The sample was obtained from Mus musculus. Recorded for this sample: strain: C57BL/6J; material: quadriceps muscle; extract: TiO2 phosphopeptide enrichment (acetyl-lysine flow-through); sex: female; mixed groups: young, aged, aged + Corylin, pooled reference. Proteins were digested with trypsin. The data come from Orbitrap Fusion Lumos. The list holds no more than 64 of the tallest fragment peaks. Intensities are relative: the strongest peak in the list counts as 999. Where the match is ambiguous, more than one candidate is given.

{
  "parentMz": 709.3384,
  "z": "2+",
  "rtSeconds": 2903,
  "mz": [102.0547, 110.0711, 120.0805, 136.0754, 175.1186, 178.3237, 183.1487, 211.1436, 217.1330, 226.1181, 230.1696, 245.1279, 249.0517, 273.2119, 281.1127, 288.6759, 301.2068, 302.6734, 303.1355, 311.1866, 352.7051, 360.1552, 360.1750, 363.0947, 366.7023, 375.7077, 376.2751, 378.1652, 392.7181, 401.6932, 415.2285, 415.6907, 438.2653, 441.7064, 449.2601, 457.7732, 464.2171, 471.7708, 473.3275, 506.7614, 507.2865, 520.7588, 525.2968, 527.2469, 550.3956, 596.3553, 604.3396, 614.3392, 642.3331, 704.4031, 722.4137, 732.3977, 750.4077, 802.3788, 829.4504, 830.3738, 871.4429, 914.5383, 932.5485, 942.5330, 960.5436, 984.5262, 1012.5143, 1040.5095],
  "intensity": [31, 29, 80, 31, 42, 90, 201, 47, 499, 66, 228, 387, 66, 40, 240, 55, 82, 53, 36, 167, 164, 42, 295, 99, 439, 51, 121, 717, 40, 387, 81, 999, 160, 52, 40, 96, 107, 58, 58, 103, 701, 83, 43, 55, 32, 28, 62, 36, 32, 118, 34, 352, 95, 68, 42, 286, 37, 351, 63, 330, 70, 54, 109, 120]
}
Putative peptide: (tmt)-AHS(ph)PQPLPFD
Confidence: confident
Elemental formula: C59[13C]4H94N14[15N]O20P
Share of listed intensity explained: 68%
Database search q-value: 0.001
Species: Mus musculus
Cleavage: one end was not made by the enzyme
Peaks accounted for: {"b_5^2+": 415.6907, "y_3": 378.1652, "b_3-H3PO4": 507.2865, "internal PF-CO": 217.1330, "b_5-H3PO4^2+": 366.7023, "internal PF": 245.1279, "b_5-H3PO4": 732.3977, "b_7-H3PO4": 942.5330, "b_5": 830.3738, "y_2": 281.1127, "cleaved tag": 230.1696, "internal PL-CO": 183.1487, "b_2": 438.2653, "b_7": 1040.5095, "a_7": 1012.5143, "b_6^2+": 464.2171, "b_7^2+": 520.7588, "b_1": 301.2068, "b_6-H3PO4^2+": 415.2285, "imm F": 120.0805, "a_5": 802.3788, "internal PQ": 226.1181, "b_4-H3PO4": 604.3396, "b_7-H3PO4^2+": 471.7708, "internal PL": 211.1436, "y_3-H2O": 360.1552, "b_6-H3PO4": 829.4504, "a_1": 273.2119, "imm H": 110.0711}